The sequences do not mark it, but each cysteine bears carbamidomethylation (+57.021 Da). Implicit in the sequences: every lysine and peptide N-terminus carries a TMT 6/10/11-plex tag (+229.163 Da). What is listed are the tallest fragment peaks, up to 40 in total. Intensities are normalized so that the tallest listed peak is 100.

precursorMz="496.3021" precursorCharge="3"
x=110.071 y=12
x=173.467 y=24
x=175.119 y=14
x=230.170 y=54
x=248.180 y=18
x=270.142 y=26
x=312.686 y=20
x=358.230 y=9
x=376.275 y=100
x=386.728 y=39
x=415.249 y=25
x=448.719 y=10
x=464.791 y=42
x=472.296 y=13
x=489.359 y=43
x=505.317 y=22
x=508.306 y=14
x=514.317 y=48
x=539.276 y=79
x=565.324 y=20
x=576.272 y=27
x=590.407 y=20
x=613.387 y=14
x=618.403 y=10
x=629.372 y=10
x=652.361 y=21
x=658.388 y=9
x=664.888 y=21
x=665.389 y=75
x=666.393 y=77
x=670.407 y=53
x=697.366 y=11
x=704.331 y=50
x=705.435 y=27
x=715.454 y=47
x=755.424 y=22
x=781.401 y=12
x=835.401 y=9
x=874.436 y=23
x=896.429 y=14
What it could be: {"LESGRPLEK": "99%"}
Chemical formula: C60[13C]8H117N15[15N]2O19
Calculated mass: 1485.8921 Da
Cleavages seen: 6 of 8
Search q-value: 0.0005
Protein's organism: Chaetomium thermophilum
Neutral mass: 1485.884 Da
Residues the ladder does not order: L1-E2, G4-R5
Interpreted peaks:
cleaved tag	230.170
y4 2+	358.230
y1	376.275
b5 2+	386.728
y6 2+	464.791
b2	472.296
y2	505.317
y7 2+	508.306
y3	618.403
y4	715.454
b5-NH3	755.424
Likely also present: HGDIEDTIK/3 at m/z 495.95, with y2 489.359, b3 539.276, y3 590.407, b4 652.361, y4 705.435, b5 781.401, b6 896.429

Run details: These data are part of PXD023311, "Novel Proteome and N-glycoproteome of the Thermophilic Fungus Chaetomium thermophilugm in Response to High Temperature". The sample is from Thermochaetoides thermophila. The digestion used trypsin. Instrument: Q Exactive Plus; fragmentation: HCD.